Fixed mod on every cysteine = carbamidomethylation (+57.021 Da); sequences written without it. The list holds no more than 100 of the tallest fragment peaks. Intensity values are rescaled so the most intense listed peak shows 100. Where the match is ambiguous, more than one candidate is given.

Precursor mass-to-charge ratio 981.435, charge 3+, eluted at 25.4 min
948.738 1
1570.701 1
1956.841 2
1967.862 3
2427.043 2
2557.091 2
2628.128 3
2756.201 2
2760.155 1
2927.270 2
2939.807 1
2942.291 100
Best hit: VSQAEDDLEQQEPKPIDDAEDAADDAK
Match confidence: low
Precursor neutral mass: 2941.283 Da
Annotation: 2942.291 = p; 2628.128 = y24; 2557.091 = y23; 2756.201 = y25; 1570.701 = y15

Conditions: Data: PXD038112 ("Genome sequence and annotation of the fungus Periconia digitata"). This sample is of Periconia digitata origin. Sample details: strain: Y3 (CNCM I-4278); material: mycelium. For digestion, trypsin was used. Run on timsTOF Pro.